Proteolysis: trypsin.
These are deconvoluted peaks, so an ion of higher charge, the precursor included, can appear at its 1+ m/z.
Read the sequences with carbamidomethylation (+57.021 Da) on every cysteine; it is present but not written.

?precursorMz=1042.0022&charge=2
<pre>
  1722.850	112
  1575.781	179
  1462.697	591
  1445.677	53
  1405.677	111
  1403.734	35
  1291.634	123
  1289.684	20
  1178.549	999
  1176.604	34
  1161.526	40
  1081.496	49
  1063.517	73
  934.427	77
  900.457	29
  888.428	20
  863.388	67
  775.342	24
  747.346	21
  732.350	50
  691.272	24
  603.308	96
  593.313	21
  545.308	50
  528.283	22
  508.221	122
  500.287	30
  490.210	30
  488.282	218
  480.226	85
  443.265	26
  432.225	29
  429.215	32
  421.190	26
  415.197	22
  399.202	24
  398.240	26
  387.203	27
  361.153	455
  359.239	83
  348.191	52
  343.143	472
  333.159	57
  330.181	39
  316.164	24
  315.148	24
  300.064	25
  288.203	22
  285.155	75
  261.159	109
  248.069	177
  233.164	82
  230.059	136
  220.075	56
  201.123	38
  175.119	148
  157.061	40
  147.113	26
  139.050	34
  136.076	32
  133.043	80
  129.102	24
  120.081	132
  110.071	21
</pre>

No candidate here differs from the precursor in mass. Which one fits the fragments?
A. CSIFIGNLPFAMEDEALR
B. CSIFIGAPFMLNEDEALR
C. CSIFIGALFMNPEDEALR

(A)
The b and y ions that match come to 18 for A, 13 for B and 13 for C.

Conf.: firm, 99%
Fragment assignments: 120.081 F immonium, 133.043 a1, 175.119 y1, 201.123 internal SI, 220.075 a2, 230.059 b2-H2O, 233.164 internal IF-CO, 248.069 b2, 261.159 internal IF, 285.155 internal IGN, 288.203 y2, 316.164 internal PFA, 330.181 internal SIF-H2O, 333.159 a3, 343.143 b3-H2O, 348.191 internal SIF, 359.239 y3, 361.153 b3, 398.240 internal IGNL, 432.225 internal FIGN, 480.226 a4, 488.282 y4, 490.210 b4-H2O, 508.221 b4, 603.308 y5, 691.272 internal PFAMED, 732.350 y6, 775.342 b7-NH3, 863.388 y7, 888.428 b8-NH3, 934.427 y8, 1081.496 y9, 1161.526 y10-NH3, 1178.549 y10, 1291.634 y11, 1405.677 y12, 1445.677 y13-NH3, 1462.697 y13, 1575.781 y14, 1722.850 y15